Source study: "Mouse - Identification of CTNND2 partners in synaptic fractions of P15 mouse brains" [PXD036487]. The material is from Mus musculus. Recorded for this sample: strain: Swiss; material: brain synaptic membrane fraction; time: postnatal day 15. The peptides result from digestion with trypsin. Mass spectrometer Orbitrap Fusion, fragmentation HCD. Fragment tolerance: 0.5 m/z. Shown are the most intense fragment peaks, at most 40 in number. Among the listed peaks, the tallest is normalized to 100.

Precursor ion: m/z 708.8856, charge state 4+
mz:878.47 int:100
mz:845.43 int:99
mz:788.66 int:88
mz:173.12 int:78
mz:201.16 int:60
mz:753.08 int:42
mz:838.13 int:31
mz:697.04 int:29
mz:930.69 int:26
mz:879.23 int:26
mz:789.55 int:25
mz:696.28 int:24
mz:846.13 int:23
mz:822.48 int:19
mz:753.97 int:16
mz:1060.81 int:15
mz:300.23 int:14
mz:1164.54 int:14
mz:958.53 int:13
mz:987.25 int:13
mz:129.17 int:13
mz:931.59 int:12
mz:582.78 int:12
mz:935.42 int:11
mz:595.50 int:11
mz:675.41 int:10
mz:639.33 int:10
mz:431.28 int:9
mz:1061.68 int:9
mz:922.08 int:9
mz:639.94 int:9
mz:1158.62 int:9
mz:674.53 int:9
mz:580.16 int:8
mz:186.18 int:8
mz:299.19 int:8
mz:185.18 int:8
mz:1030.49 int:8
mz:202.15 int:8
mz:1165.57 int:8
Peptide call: SLVGLDKFLGQVAINLNDIFEDKQR (99%)
Calculated monoisotopic mass: 2831.5181 Da | Error: -1.7 ppm | Taxon: Mus musculus | Stretches of unproven order: S1-L2, G4-K7, I14-N15, N17-D18, E21-D22, K23-R25
Fragment matches:
m/z 878.47: y(23)^3+
m/z 845.43: y(22)^3+
m/z 788.66: y(13)^2+
m/z 173.12: a(2)
m/z 201.16: b(2)
m/z 753.08: y(12)^2+
m/z 838.13: y(14)^2+
m/z 930.69: y(16)^2+
m/z 822.48: y(6)
m/z 1060.81: y(18)^2+
m/z 300.23: b(3)
m/z 1164.54: y(9)
m/z 987.25: y(17)^2+
m/z 582.78: y(9)^2+
m/z 935.42: y(7)
m/z 675.41: y(5)
m/z 639.33: y(10)^2+
m/z 431.28: y(3)
m/z 1158.62: b(11)
m/z 580.16: b(11)^2+
m/z 1030.49: b(10)
m/z 1165.57: y(9) isotope